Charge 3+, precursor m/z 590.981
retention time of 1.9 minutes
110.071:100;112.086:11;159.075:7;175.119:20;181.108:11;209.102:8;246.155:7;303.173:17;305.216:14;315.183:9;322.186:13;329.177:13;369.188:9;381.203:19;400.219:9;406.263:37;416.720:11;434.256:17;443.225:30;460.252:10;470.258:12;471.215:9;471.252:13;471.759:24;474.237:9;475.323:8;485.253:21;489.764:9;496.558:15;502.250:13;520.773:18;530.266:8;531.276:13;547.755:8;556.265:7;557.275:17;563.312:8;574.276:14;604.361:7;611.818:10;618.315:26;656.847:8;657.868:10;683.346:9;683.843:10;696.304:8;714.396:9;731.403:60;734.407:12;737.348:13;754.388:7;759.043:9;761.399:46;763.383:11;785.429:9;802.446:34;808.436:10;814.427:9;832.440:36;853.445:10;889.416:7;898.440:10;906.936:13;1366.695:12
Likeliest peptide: [TMTpro]-TPEEAHALSAPTSR
Conf.: 99%
Mods: a TMTpro tag on the N-terminus
Molecular formula: C69[13C]7H124N20[15N]2O26
Calculated mass: 1769.9233 Da
Cleavages seen: 8 of 13
Observed mass: 1769.921 Da
Order not shown by the fragments: P2-E4, S9-A10, P11-S13
Marked peaks:
110.071:100 <immonium H>;112.086:11 <immonium R-NH3>;159.075:7 <int(SA)>;175.119:20 <y1+>;181.108:11 <int(AH-CO)>;209.102:8 <int(AH)>;246.155:7 <?>;303.173:17 <?>;305.216:14 <tag ion>;315.183:9 <?>;322.186:13 <int(HAL)>;329.177:13 <?>;369.188:9 <?>;381.203:19 <?>;400.219:9 <?>;406.263:37 <b1+>;416.720:11 <?>;434.256:17 <?>;443.225:30 <y4-NH3+>;460.252:10 <y4+>;470.258:12 <y9++>;471.215:9 <?>;471.252:13 <?>;471.759:24 <?>;474.237:9 <?>;475.323:8 <a2+>;485.253:21 <b6++>;489.764:9 <?>;496.558:15 <?>;502.250:13 <?>;520.773:18 <b7++>;530.266:8 <?>;531.276:13 <?>;547.755:8 <?>;556.265:7 <?>;557.275:17 <?>;563.312:8 <?>;574.276:14 <?>;604.361:7 <a3+>;611.818:10 <b9-H2O++>;618.315:26 <y6+>;656.847:8 <?>;657.868:10 <?>;683.346:9 <y13++>;683.843:10 <y13++ isotope>;696.304:8 <?>;714.396:9 <?>;731.403:60 <y7+>;734.407:12 <?>;737.348:13 <?>;754.388:7 <?>;759.043:9 <?>;761.399:46 <b4+>;763.383:11 <?>;785.429:9 <y8-NH3+>;802.446:34 <y8+>;808.436:10 <?>;814.427:9 <b5-H2O+>;832.440:36 <b5+>;853.445:10 <?>;889.416:7 <?>;898.440:10 <?>;906.936:13 <?>;1366.695:12 <?>

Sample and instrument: The analysed material came from Homo sapiens. Experimental condition: run type: fraction series; material: spinal cord tissue; extract: high-pH reversed-phase peptide fraction; fraction: 49. The enzyme used for digestion was trypsin. The fragmentation method was HCD, and the measurements were made on Orbitrap Astral.